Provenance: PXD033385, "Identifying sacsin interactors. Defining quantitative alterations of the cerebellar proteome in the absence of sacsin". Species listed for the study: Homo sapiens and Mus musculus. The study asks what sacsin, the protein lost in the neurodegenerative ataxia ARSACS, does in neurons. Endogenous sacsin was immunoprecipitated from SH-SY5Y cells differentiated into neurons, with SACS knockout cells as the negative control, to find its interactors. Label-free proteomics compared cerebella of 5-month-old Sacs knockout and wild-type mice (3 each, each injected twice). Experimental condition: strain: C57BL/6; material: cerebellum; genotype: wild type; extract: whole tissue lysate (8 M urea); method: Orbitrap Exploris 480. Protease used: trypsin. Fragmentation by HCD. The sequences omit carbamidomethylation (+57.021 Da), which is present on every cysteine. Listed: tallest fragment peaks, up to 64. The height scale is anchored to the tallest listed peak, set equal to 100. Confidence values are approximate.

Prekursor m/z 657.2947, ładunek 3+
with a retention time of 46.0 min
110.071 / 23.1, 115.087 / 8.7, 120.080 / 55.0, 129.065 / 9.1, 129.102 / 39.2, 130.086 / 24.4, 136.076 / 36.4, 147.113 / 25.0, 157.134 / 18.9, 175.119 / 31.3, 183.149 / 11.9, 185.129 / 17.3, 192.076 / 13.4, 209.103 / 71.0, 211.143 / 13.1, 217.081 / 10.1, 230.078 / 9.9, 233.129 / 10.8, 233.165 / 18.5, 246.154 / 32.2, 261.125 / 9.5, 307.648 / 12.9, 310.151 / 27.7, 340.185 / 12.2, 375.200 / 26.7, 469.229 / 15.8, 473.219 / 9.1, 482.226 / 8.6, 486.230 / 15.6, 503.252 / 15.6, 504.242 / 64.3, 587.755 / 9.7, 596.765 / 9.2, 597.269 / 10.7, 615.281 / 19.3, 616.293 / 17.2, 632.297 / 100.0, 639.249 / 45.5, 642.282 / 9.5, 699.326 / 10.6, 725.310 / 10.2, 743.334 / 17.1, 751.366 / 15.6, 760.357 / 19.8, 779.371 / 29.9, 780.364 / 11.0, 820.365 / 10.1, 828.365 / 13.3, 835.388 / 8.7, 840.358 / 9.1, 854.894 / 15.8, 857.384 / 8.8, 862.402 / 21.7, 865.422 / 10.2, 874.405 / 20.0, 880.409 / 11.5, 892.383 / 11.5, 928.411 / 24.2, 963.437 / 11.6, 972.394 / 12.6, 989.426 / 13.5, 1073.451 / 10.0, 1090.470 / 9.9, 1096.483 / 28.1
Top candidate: YPLEEFTTDNQQEEAR 99%
Modified residues: none | Elemental formula: C84H124N22O33 | Precursor error: -4.0 ppm | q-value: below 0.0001 | Organism: Mus musculus | Measured neutral mass: 1968.862 Da | Residues whose order the peaks leave open: Y1-P2, L3-E4
Identified fragments: [(120.080, "Imm-F"), (136.076, "Imm-Y"), (175.119, "y1"), (183.149, "int. PL-CO"), (211.143, "int. PL"), (217.081, "int. TD"), (230.078, "int. DN"), (233.129, "a2"), (246.154, "y2"), (261.125, "b2"), (307.648, "y5-H2O^2"), (340.185, "int. PLE"), (375.200, "y3"), (469.229, "int. PLEE"), (486.230, "y4-H2O"), (503.252, "b4"), (504.242, "y4"), (587.755, "y10-NH3^2"), (615.281, "y5-NH3"), (632.297, "b5"), (725.310, "y12-H2O^2"), (743.334, "y6-NH3"), (751.366, "a6"), (760.357, "y6"), (779.371, "b6"), (857.384, "y7-NH3"), (862.402, "b7-H2O"), (874.405, "y7"), (880.409, "b7"), (963.437, "b8-H2O"), (972.394, "y8-NH3"), (989.426, "y8"), (1073.451, "y9-NH3"), (1090.470, "y9"), (1096.483, "b9")]